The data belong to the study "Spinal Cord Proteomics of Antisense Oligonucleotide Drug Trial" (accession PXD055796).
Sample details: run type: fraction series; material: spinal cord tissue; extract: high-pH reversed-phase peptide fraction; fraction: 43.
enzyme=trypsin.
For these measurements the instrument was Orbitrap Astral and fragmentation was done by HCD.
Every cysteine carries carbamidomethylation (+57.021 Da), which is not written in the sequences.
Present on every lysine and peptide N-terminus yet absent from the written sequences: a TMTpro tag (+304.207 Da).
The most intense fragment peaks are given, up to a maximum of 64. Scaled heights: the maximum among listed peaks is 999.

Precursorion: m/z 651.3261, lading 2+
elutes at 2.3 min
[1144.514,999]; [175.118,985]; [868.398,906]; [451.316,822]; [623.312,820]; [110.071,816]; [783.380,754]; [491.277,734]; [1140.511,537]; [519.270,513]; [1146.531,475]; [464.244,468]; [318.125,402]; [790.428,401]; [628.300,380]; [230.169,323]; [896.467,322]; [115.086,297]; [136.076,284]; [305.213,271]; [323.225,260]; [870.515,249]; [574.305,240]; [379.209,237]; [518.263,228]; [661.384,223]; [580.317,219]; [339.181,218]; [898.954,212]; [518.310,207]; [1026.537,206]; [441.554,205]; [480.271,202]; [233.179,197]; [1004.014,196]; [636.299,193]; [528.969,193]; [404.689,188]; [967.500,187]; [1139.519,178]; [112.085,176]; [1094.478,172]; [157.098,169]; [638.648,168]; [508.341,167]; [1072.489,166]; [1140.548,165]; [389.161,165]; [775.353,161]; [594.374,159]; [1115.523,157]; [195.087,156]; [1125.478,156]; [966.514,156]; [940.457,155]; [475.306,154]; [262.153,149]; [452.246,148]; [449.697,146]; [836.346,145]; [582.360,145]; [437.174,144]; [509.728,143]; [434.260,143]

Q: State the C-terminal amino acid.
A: That is arginine (R).

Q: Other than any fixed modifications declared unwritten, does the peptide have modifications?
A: Negative.

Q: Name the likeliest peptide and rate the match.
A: EGYEIACR
Probability correct: 0.99

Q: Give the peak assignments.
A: 112.085 immonium R-NH3; 136.076 immonium Y; 175.118 y1; 305.213 tag ion; 318.125 y2-NH3; 389.161 y3-NH3; 434.260 b1; 491.277 b2; 519.270 y4; 783.380 b4; 868.398 y7; 896.467 b5; 967.500 b6